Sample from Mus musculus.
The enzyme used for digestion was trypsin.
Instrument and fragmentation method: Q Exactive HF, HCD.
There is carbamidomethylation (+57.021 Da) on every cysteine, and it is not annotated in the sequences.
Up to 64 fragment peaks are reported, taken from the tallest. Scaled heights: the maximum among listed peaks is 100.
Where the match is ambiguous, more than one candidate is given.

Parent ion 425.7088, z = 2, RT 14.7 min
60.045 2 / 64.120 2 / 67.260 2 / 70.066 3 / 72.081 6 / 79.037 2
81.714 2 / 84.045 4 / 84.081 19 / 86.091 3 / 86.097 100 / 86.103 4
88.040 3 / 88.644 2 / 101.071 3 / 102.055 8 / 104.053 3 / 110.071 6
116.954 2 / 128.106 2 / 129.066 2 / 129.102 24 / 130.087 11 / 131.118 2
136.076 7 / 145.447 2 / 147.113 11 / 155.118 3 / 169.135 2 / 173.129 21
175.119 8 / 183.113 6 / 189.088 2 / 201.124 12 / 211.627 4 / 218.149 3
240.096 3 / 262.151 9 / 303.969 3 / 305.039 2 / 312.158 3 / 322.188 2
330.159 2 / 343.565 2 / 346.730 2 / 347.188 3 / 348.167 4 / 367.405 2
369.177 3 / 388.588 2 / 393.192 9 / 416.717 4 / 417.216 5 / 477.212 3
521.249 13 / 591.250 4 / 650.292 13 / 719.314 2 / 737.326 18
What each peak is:
| m/z | ion |
|---|---|
| 175.119 | y1 |
| 262.151 | y2 |
| 393.192 | y3 |
| 521.249 | y4 |
| 650.292 | y5 |
| 737.326 | y6 |
| 201.124 | b2 |
| 719.314 | y6-H2O |
| 183.113 | b2-H2O |
| 312.158 | b3-H2O |
| 173.129 | a2 |
| 60.045 | S immonium |
| 84.045 | E-H2O immonium |
| 86.097 | L/I immonium |
| 101.071 | Q immonium |
| 102.055 | E immonium |
| 104.053 | M immonium |
Top hit: LSEQMSR
Estimated confidence: 0.99
Chemical formula: C33H59N11O13S
Monoisotopic mass: 849.4015 Da
Mass error: +1.9 ppm
Cleavages seen: 6 of 6
Source protein: Protein-cysteine N-palmitoyltransferase HHAT-like protein (Hhatl, Q9D1G3)
Protein positions: 418-424
Species: Mus musculus
Residues the ladder does not order: none